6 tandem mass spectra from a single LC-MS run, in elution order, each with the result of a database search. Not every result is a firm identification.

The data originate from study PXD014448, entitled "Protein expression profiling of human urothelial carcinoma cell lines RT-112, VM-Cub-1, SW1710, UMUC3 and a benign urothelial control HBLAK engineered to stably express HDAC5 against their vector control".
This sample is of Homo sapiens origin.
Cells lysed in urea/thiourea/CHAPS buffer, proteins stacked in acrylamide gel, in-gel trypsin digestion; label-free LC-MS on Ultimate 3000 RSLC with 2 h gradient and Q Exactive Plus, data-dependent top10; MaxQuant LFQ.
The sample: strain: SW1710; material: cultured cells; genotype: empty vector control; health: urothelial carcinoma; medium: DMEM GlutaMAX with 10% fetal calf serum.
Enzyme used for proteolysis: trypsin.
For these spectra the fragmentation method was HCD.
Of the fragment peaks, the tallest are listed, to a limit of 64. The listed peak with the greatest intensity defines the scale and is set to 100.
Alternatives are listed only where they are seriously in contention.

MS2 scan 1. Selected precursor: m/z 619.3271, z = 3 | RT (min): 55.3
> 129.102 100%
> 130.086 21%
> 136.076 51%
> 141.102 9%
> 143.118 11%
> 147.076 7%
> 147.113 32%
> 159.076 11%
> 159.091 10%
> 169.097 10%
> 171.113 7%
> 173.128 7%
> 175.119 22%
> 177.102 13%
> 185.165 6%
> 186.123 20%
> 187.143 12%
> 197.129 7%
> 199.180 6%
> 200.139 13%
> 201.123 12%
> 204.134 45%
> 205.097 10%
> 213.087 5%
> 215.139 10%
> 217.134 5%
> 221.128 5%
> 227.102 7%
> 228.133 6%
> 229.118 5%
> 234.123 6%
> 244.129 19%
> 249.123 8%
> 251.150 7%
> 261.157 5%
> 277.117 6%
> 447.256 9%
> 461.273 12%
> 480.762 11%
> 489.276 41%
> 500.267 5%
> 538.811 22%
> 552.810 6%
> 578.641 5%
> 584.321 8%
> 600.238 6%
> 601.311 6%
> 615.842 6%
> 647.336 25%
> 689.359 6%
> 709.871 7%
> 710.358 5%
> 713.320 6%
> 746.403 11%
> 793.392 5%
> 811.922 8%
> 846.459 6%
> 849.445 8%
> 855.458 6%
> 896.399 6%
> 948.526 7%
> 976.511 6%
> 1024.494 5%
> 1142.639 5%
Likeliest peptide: no reliable match

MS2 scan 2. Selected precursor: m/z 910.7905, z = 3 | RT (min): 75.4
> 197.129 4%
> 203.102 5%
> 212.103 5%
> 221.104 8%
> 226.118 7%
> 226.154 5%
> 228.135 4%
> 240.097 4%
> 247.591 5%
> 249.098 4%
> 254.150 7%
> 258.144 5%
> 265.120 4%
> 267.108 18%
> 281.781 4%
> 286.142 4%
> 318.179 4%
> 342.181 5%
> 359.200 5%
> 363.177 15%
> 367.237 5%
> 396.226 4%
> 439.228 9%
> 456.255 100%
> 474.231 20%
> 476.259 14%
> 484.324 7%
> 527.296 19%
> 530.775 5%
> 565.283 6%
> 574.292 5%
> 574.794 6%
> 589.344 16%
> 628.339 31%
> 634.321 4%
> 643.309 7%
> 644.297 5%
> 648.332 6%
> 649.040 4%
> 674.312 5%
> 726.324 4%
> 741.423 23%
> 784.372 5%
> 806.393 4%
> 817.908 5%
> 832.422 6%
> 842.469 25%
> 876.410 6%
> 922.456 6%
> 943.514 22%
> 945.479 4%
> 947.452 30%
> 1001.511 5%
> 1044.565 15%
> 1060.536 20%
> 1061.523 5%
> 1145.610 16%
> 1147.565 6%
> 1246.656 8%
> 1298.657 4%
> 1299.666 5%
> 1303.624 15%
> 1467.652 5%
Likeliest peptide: [+57.0215]-PAHLLQDDISSSYTTTTTITAPPSR (70%); alternatively none of these (30%)
Interpreted peaks: 203.102 [int TT] | 226.118 [b2+] | 342.181 [y3-NH3+] | 359.200 [y3+] | 363.177 [b3+] | 439.228 [y4-NH3+] | 456.255 [y4+] | 474.231 [b8++] | 476.259 [b4+] | 527.296 [y5+] | 530.775 [b9++] | 565.283 [b10-H2O++] | 574.292 [b10++] | 574.794 [b10++ isotope] | 589.344 [b5+] | 628.339 [y6+] | 741.423 [y7+] | 784.372 [b14-H2O++] | 832.422 [b7+] | 842.469 [y8+] | 943.514 [y9+] | 947.452 [b8+] | 1044.565 [y10+] | 1060.536 [b9+] | 1145.610 [y11+] | 1147.565 [b10+] | 1246.656 [y12+] | 1303.624 [b12-H2O+] | 1467.652 [b13-NH3+]

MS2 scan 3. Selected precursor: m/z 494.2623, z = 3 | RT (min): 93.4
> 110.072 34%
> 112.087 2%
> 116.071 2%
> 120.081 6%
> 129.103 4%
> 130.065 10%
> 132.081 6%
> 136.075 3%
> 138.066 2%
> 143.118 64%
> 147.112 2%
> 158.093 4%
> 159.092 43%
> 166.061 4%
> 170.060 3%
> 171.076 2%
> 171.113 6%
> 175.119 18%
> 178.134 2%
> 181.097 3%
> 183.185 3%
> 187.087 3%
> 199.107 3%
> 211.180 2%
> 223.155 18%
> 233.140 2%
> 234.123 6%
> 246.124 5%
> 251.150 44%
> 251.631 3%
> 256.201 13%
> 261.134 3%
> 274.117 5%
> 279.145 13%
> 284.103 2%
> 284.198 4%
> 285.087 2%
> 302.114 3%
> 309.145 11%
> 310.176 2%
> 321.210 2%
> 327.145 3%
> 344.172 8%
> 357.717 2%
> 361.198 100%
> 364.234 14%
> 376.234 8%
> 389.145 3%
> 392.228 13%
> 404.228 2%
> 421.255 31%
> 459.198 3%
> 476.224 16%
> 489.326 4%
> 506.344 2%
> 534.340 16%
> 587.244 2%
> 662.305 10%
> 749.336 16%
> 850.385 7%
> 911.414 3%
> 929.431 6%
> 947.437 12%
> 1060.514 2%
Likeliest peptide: [+57.0215]-ILHLPTSWDWR (85%); alternatively none of these (15%)
Bonds covered: 10 of 10
Interpreted peaks: 110.072 [imm. H] | 112.087 [imm. R-NH3] | 143.118 [a1+] | 158.093 [y1-NH3+] | 159.092 [imm. W] | 171.113 [b1+] | 175.119 [y1+] | 181.097 [int PT-H2O] | 199.107 [int PT] | 223.155 [int LH-CO] | 246.124 [int SW-CO] | 251.150 [int LH] | 256.201 [a2+] | 274.117 [int SW] | 284.198 [b2+] | 302.114 [int WD] | 344.172 [y2-NH3+] | 357.717 [b6-H2O++] | 361.198 [y2+] | 364.234 [int LHL] | 389.145 [int SWD] | 421.255 [b3+] | 459.198 [y3-NH3+] | 476.224 [y3+] | 506.344 [a4+] | 534.340 [b4+] | 587.244 [int PTSWD] | 662.305 [y4+] | 749.336 [y5+] | 850.385 [y6+] | 929.431 [y7-H2O+] | 947.437 [y7+] | 1060.514 [y8+]

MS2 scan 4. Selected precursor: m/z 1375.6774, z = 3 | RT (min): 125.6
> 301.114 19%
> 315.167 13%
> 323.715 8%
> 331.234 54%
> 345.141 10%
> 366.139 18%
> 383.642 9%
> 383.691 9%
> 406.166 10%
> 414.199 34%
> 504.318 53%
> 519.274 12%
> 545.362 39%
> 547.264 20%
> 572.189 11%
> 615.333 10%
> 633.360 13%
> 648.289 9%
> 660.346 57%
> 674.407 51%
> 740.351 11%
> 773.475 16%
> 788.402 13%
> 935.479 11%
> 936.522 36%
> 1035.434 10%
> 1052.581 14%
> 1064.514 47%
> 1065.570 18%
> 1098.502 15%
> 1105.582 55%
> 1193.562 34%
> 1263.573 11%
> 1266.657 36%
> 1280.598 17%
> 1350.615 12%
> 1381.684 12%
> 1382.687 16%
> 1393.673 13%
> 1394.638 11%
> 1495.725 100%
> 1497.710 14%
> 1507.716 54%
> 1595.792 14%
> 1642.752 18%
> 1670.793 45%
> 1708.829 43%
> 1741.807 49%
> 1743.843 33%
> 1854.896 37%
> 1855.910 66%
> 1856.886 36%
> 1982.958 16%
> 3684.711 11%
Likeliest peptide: VFYHLGAFEESLNYALGAGDLFNVNDNSEYVETIIAK picked at isotope +2 (98%)
Bonds covered: 24 of 36
Interpreted peaks: 301.114 [int GAGD] | 315.167 [int SLN] | 331.234 [y3+] | 545.362 [y5+] | 547.264 [b4+] | 660.346 [b5+] | 674.407 [y6+] | 773.475 [y7+] | 788.402 [b7+] | 935.479 [b8+] | 936.522 [y8+] | 1064.514 [b9+] | 1065.570 [y9+] | 1193.562 [b10+] | 1266.657 [y11+] | 1280.598 [b11+] | 1381.684 [y12+] | 1382.687 [y12+ isotope] | 1393.673 [b12+] | 1495.725 [y13+] | 1507.716 [b13+] | 1670.793 [b14+] | 1708.829 [y15+] | 1741.807 [b15+] | 1854.896 [b16+] | 1855.910 [y16+] | 1982.958 [b18+]

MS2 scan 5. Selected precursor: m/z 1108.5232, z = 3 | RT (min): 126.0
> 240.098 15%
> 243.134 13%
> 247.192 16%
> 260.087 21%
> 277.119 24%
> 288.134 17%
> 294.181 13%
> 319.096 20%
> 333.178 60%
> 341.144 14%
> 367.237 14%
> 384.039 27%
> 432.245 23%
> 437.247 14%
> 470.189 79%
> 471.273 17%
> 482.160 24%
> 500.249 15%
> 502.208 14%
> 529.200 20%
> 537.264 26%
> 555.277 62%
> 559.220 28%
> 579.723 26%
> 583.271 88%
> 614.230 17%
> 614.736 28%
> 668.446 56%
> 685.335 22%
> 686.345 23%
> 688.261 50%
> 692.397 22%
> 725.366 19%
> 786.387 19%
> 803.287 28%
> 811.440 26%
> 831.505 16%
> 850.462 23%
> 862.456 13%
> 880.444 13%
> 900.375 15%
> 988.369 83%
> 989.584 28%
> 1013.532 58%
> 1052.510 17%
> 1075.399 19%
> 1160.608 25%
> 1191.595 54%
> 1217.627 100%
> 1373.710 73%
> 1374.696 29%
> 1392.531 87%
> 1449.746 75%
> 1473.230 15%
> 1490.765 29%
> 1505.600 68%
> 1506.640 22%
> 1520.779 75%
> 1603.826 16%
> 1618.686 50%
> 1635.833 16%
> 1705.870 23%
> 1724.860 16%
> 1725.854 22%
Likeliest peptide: M[+15.9949]T[-18.0106]EAQEDGQSTSELIGQFGVGFYSAFLVADK (40%); alternatively M[+15.9949]TE[-18.0106]AQEDGQSTSELIGQFGVGFYSAFLVADK (35%); alternatively M[+15.9949]TEAQE[-18.0106]DGQSTSELIGQFGVGFYSAFLVADK (10%); alternatively none of these (15%)
Interpreted peaks, assuming the first: 243.134 [int EL] | 333.178 [y3+] | 432.245 [y4+] | 559.220 [b5+] | 688.261 [b6+] | 692.397 [y6+] | 803.287 [b7+] | 850.462 [y8+] | 988.369 [b9+] | 1013.532 [y9+] | 1075.399 [b10+] | 1160.608 [y10+] | 1217.627 [y11+] | 1373.710 [y13+] | 1392.531 [b13+] | 1505.600 [b14+] | 1520.779 [y14+] | 1618.686 [b15+] | 1705.870 [y16+]

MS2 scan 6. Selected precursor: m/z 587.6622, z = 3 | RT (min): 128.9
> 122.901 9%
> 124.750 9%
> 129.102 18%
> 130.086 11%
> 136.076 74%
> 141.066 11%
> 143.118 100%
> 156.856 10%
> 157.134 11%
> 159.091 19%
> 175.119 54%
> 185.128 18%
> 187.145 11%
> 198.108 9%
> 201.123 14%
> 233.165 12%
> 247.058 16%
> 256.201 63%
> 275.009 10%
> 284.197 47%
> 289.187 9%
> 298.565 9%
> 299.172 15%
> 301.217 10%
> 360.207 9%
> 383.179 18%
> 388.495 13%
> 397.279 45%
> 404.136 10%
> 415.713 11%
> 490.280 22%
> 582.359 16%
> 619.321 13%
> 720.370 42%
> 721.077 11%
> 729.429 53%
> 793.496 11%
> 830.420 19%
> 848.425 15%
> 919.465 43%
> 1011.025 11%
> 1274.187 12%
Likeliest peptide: [+57.0215]-ILLANFLAQTEALMR (75%); alternatively none of these (25%)
Interpreted peaks: 143.118 [a1+] | 157.134 [int LA-CO] | 175.119 [y1+] | 185.128 [int LA] | 256.201 [a2+] | 284.197 [b2+] | 299.172 [int LAN] | 397.279 [b3+] | 415.713 [y7-H2O++] | 490.280 [y4+] | 582.359 [b5+] | 619.321 [y5+] | 720.370 [y6+] | 729.429 [b6+] | 830.420 [y7-H2O+] | 848.425 [y7+] | 919.465 [y8+]